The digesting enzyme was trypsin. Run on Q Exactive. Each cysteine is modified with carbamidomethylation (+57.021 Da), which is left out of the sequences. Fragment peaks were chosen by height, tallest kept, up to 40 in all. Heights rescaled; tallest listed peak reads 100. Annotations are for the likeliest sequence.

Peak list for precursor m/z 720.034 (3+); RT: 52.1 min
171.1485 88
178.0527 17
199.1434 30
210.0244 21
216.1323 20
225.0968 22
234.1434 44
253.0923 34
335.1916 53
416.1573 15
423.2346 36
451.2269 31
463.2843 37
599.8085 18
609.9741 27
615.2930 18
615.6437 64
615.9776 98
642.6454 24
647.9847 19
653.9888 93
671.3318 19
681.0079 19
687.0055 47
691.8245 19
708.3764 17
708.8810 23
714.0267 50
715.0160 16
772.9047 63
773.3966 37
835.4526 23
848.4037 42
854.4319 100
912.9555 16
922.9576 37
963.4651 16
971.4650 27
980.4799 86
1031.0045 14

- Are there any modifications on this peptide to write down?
  Nope.

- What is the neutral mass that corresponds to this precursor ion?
  M = (m/z − 1.00728) × 3 = 2157.080 Da.

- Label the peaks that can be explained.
  a(2)+	171.1485
b(2)+	199.1434
y(2)-H2O+	216.1323
internal DH-CO	225.0968
y(2)+	234.1434
internal DH	253.0923
y(3)+	335.1916
internal DHY	416.1573
a(4)+	423.2346
b(4)+	451.2269
y(4)+	463.2843
y(16)+++	615.6437
y(16)+++ isotope	615.9776
y(17)+++	653.9888
y(18)+++	687.0055
y(13)++	708.3764
y(13)++ isotope	708.8810
precursor-H2O+++	714.0267
y(14)++	772.9047
y(8)+	835.4526
b(15)++	848.4037
y(15)++	854.4319
y(16)++	922.9576
y(17)-H2O++	971.4650
y(17)++	980.4799

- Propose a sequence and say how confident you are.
  VVDHYENPRNVGSLDKTSK
Estimated confidence: 99%